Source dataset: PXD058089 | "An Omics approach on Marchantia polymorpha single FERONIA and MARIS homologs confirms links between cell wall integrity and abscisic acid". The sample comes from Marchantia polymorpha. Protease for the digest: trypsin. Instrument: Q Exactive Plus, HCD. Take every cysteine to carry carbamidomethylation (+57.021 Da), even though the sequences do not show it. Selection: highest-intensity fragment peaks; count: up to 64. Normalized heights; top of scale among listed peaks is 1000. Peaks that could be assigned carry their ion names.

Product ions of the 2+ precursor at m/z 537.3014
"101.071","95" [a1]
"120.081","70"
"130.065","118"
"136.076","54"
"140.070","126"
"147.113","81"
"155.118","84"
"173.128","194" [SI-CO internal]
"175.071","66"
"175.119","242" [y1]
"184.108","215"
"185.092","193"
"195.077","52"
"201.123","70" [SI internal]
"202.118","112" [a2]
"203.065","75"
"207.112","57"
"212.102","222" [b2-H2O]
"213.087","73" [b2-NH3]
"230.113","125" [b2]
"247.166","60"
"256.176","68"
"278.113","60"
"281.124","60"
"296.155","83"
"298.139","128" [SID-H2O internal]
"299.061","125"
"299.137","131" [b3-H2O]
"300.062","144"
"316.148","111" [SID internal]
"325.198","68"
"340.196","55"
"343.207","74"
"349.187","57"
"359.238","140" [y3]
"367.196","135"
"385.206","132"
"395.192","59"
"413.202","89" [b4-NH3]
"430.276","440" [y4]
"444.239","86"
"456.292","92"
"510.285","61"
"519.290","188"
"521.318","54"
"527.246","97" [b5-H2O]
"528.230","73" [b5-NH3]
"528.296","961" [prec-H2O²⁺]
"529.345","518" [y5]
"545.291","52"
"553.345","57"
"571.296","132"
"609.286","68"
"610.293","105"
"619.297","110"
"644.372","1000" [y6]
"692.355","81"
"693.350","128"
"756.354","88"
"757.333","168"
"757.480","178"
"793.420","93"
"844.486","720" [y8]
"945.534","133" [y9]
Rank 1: QTSIDVAALR
Probability: 0.99
Competing matches: none found
Monoisotopic mass: 1072.5877 Da
Share of listed intensity explained: 58%
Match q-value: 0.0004
Neutral mass: 1072.588 Da
Stretches of unproven order: S3-I4, A8-L9